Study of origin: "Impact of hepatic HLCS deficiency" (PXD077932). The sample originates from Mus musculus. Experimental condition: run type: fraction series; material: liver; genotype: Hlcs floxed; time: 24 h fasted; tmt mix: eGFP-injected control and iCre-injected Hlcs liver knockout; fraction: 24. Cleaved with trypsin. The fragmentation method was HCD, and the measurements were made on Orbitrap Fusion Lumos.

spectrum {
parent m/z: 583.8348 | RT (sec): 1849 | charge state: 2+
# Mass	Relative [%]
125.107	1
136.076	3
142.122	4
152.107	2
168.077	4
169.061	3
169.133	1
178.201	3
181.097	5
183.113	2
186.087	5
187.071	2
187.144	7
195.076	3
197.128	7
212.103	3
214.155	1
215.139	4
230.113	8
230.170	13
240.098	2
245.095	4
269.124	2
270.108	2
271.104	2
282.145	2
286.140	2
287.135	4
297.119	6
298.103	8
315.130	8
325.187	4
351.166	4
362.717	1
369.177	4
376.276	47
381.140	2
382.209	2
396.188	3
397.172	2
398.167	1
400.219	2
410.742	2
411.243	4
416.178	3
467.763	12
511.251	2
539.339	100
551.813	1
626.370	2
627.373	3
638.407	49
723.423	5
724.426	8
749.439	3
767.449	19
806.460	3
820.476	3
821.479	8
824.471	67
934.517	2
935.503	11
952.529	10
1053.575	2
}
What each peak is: 376.276 (y1), 539.339 (y2), 638.407 (y3), 767.449 (y4), 824.471 (y5), 952.529 (y6), 1053.575 (y7), 215.139 (b2), 400.219 (b4), 749.439 (y4-H2O), 806.460 (y5-H2O), 934.517 (y6-H2O), 935.503 (y6-NH3), 467.763 (y6-H2O^2), 197.128 (b2-H2O), 325.187 (b3-H2O), 382.209 (b4-H2O), 511.251 (b5-H2O), 187.144 (a2), 169.061 (GE-H2O internal), 186.087 (QG internal), 187.071 (GE internal), 212.103 (TQ-H2O internal), 230.113 (TQ internal), 269.124 (TQG-H2O internal), 286.140 (GEV internal), 287.135 (TQG internal), 297.119 (QGE-H2O internal), 315.130 (QGE internal), 416.178 (TQGE internal), 136.076 (immonium Y), 230.170 (cleaved tag)
Top candidate: LTQGEVYK[+229.1629]
Certainty: 99%
Other contenders: none close
Mods: a TMT 6/10/11-plex tag on K8
Elemental formula: C50[13C]4H88N11[15N]O16
Precursor error: +0.4 ppm
Matched intensity: 81%
Backbone bonds with an ion: 7 of 7
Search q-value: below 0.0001
Protein: Fatty acid synthase (Fasn, P19096)
Location: 986-993
Species: Mus musculus